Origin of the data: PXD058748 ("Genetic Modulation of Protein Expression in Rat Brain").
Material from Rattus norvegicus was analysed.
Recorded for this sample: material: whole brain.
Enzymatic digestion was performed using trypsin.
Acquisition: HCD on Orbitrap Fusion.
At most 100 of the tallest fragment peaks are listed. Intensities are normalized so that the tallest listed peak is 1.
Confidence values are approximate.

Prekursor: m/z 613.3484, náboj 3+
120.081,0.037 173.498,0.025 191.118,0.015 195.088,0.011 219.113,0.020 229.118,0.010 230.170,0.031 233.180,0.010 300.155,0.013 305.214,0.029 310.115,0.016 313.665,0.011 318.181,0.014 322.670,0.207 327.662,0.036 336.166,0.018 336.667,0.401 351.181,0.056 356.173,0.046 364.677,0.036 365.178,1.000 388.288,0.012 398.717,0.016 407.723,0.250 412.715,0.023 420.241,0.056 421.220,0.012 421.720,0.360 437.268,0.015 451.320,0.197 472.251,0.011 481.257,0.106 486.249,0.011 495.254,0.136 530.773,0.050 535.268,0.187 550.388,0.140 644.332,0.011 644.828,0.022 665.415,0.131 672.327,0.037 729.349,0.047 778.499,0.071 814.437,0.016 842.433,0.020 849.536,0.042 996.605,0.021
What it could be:
#1 [+304.2071]-DDHGLFALDVK[+304.2071] [99%]
Calculated monoisotopic mass: 1837.0231 Da; Share of listed intensity explained: 80%; Bonds covered: 10 of 10; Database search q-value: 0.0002; Protein match: Protocadherin 17 (Predicted) (Pcdh17, A6HU20); Protein positions: 175-185; Protein's organism: Rattus norvegicus; Order taken from the database: none
Fragment matches: 120.081 = Imm-F; 191.118 = int. FA-CO; 195.088 = int. HG; 219.113 = int. FA; 229.118 = int. LD; 300.155 = int. ALD; 305.214 = intact tag; 310.115 = int. DHG; 318.181 = int. GLF; 327.662 = b3-H2O²⁺; 336.667 = b3²⁺; 356.173 = b4-H2O²⁺; 365.178 = b4²⁺; 412.715 = b5-H2O²⁺; 420.241 = b1; 421.720 = b5²⁺; 451.320 = y1; 486.249 = b6-H2O²⁺; 495.254 = b6²⁺; 530.773 = b7²⁺; 535.268 = b2; 550.388 = y2; 644.332 = a3; 644.828 = b9²⁺; 665.415 = y3; 672.327 = b3; 729.349 = b4; 778.499 = y4; 814.437 = a5; 842.433 = b5; 849.536 = y5; 996.605 = y6